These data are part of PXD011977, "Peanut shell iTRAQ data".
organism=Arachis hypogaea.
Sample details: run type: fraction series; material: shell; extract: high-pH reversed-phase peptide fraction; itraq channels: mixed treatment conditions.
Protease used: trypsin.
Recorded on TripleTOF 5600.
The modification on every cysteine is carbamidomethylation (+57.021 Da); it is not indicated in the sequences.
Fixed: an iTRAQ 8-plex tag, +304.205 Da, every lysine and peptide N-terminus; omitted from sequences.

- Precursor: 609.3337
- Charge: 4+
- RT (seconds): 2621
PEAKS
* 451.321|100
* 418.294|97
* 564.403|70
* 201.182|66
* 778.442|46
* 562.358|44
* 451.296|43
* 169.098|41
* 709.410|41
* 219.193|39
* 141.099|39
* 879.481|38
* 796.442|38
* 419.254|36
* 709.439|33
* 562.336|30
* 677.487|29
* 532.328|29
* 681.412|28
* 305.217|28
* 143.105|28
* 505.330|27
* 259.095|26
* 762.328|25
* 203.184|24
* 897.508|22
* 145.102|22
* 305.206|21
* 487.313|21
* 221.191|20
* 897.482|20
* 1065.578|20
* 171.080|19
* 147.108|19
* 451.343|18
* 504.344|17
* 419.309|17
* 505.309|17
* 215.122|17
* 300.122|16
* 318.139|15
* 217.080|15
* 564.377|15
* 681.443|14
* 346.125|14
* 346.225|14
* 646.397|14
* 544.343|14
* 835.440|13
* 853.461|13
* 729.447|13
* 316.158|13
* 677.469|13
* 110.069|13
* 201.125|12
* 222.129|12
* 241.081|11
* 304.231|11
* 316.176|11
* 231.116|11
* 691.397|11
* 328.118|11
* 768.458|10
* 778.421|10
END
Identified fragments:
451.32,y1 +K
564.40,y2 +L
677.49,y3 +L
418.29,b1 +I
505.33,b2 +S
562.36,b3 +G
709.41,b4 +F
796.44,b5 +S
897.51,b6 +T
1065.58,b8 +PA
487.31,b2-H2O
544.34,b3-H2O
691.40,b4-H2O
778.44,b5-H2O
879.48,b6-H2O
768.46,a5
346.13,internal-SEE
Likeliest peptide: ISGFSTPAFTSEEVLLK
Confidence: 0.99
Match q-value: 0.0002 | Neutral mass: 2433.306 Da